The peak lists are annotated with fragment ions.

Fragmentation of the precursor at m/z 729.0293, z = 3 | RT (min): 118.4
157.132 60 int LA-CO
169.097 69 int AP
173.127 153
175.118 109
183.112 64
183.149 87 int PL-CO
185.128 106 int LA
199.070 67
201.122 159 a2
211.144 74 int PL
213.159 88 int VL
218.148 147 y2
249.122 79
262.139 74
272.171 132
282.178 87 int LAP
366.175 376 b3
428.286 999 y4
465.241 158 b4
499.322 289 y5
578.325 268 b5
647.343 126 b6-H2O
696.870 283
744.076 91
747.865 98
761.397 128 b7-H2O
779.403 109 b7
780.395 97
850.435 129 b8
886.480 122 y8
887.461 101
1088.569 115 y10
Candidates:
1. DIHVLSNASC[Carbamidomethyl]TTNC[Carbamidomethyl]LAPLAK - 0.99
PTMs: carbamidomethylation on C10 and carbamidomethylation on C14
Monoisotopic mass: 2184.0667 Da
Mass error: -0.3 ppm
Intensity explained: 73%
Backbone bonds with an ion: 10 of 19
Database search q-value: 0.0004

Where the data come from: Shipboard incubation experiments with natural coastal Antarctic phytoplankton communities tested whether zinc, iron and vitamin B12 limit growth. Seawater was amended with iron, zinc, B12, combinations, or the iron chelator desferrioxamine B, and the biomass was analysed by metaproteomics to detect zinc and iron stress proteins. Conditions of this sample: organism: marine phytoplankton community (marine metagenome); material: seawater particulate biomass on GFF filter; setting: coastal Antarctic surface ocean, shipboard incubation; treatment: iron. Proteolysis: trypsin. The mass spectrometer was Orbitrap Fusion.